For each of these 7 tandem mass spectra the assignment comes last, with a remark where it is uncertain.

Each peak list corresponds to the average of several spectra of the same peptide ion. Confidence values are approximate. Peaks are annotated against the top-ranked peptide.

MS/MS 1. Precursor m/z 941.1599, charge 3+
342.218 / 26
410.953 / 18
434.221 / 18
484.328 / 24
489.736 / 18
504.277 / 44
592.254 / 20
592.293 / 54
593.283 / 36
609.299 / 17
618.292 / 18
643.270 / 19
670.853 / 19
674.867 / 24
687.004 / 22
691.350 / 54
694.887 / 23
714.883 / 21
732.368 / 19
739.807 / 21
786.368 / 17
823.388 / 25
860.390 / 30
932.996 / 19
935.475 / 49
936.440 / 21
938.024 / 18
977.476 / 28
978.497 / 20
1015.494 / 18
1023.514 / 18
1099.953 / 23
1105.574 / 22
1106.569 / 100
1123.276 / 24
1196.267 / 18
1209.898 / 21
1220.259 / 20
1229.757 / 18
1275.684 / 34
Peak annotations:
434.221	y4+
592.293	y6+
691.350	y7+
935.475	y9+
1275.684	y13+
694.887	y14++
504.277	b4+
977.476	b9+
714.883	y15-NH3++
Possible identities:
  NILYTDSAVAGEAAGIGLGLLMVGTASEK: 0.90
Elemental formula: C123H205N31O42S | Monoisotopic mass: 2820.4579 Da | Cleavages seen: 8 of 28 | Residues whose order the peaks leave open: N1-Y4, T5-V9, A10-G15, G17-L20, L21-M22, G24-T25, A26-K29

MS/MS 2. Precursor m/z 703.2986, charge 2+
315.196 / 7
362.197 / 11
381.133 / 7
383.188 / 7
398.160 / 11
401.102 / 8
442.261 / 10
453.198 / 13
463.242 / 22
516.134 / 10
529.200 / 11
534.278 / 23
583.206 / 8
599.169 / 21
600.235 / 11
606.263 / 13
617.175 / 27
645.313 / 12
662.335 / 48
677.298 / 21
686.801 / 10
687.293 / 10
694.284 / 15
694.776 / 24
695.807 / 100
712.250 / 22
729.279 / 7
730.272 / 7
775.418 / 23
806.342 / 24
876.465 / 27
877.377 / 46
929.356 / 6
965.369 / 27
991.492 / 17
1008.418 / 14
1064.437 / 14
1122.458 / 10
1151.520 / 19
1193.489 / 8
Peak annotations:
606.263	y6+
677.298	y7+
806.342	y8+
877.377	y9+
1008.418	y10+
1122.458	y11+
1193.489	y12+
398.160	b4+
529.200	b5+
600.235	b6+
729.279	b7+
381.133	b4-NH3+
583.206	b6-NH3+
712.250	b7-NH3+
694.284	parent-H2O++
694.776	parent-NH3++
730.272	b7+ isotope
Possible identities:
  PDANMAEASDGAEK: 0.99
Elemental formula: C55H88N16O25S | Monoisotopic mass: 1404.5827 Da | Cleavages seen: 7 of 13 | Residues whose order the peaks leave open: P1-D2, S9-K14

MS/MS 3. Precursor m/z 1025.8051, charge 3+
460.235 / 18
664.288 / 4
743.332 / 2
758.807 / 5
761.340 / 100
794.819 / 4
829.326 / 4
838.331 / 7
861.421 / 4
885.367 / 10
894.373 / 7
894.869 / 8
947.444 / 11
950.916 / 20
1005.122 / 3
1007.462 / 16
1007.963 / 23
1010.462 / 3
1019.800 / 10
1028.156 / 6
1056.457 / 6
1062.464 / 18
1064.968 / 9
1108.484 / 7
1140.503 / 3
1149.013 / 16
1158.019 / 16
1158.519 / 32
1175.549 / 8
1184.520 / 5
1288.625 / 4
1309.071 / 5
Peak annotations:
460.235	y4+
664.288	y6+
761.340	y7+
947.444	y9+
1062.464	y10+
1175.549	y11+
1288.625	y12+
1010.462	y19++
1056.457	b8+
1184.520	b9+
758.807	b12++
894.373	b15++
950.916	b16++
1007.462	b17++
1064.968	b18++
1108.484	b19++
1158.019	b20++
743.332	y7-H2O+
1158.519	y11-NH3+
829.326	b14-NH3++
885.367	b15-H2O++
1149.013	b20-H2O++
1019.800	parent-H2O+++
894.869	b15++ isotope
1007.963	b17++ isotope
Possible identities:
  LHFHDC[Carbamidomethyl]FVQGC[Carbamidomethyl]DASLLLDSVPGM[Oxidation]PSEK: 0.90
Elemental formula: C133H203N35O43S3 | Monoisotopic mass: 3074.3936 Da | Cleavages seen: 11 of 26 | Residues whose order the peaks leave open: L1-V8, G10-D12, A13-L15, G22-M23, P24-K27

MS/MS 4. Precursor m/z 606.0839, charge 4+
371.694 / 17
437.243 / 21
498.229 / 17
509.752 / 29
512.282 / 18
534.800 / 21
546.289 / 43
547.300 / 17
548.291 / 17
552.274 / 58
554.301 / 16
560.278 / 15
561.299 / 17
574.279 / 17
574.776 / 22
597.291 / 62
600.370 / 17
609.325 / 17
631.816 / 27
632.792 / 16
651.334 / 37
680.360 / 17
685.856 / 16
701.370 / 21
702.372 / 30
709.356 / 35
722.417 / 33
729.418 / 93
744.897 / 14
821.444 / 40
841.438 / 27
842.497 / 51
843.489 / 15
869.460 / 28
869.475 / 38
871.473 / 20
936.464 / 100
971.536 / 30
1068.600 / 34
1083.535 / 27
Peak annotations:
600.370	y5+
729.418	y6+
842.497	y7+
971.536	y8+
1068.600	y9+
534.800	y9++
843.489	y7+ isotope
Possible identities:
  NPPPEAPHLVVTTPEIESLRPK: 0.60

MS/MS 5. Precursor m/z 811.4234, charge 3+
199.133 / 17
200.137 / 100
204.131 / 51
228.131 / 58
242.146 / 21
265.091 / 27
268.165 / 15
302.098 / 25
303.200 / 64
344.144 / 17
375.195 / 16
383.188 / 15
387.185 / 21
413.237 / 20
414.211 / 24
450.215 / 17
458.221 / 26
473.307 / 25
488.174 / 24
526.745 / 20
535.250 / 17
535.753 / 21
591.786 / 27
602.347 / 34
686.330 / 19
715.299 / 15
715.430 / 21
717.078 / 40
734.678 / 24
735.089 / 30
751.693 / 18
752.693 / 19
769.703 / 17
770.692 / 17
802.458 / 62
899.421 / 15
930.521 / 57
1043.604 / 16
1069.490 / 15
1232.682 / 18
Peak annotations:
204.131	y2+
303.200	y3+
473.307	y5+
602.347	y6+
715.430	y7+
802.458	y8+
1232.682	y12+
228.131	b2+
414.211	b3+
715.299	b6+
899.421	b8+
1069.490	b10-H2O+
200.137	a2+
302.098	int ADD
344.144	int DDL
413.237	int LEAV
488.174	int WADD
Possible identities:
  NIWADDLATSLSTLQ[Deamidated]SLEAVVGK: 0.99
Elemental formula: C107H174N26O38 | Monoisotopic mass: 2431.2482 Da | Cleavages seen: 11 of 22 | Residues whose order the peaks leave open: N1-I2, A4-D6, L7-A8, T9-L11, S12-Q15, A19-V20, G22-K23

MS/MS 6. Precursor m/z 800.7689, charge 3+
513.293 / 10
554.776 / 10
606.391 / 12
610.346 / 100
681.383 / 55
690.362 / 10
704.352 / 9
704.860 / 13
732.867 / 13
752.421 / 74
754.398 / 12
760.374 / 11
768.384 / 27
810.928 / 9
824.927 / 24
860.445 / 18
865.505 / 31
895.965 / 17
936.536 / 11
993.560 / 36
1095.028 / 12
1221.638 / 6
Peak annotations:
513.293	y5+
610.346	y6+
681.383	y7+
752.421	y8+
865.505	y9+
936.536	y10+
606.391	b6+
554.776	b11++
1221.638	b12+
704.352	b13++
732.867	b14++
768.384	b15++
824.927	b16++
860.445	b17++
895.965	b18++
704.860	b13++ isotope
Possible identities:
  PLKPAVANSDDLWGAIAAPPPATK: 0.90
Elemental formula: C110H174N28O32 | Monoisotopic mass: 2399.2849 Da | Cleavages seen: 10 of 23 | Residues whose order the peaks leave open: P1-V6, A7-D11, P20-K24

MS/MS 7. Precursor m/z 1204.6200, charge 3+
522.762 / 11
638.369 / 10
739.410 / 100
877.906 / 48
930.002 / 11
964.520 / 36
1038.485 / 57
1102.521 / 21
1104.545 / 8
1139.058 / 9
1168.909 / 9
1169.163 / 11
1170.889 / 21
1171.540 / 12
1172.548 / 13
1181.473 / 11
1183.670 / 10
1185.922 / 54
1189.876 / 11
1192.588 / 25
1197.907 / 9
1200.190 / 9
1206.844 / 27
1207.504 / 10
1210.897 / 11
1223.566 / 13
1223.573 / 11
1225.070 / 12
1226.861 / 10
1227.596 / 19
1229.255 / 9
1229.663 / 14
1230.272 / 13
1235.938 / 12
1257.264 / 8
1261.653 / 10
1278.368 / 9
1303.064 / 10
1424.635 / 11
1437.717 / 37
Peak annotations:
1102.521	y10+
1038.485	y19++
1227.596	y23++
739.410	b7+
964.520	b9+
1229.663	b12+
Possible identities:
  MINPIGIPQPPAPPLPPQPPAEEQPPPPDEPEPK: 0.60

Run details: The specimen is from Zea mays. Fragmentation: CID.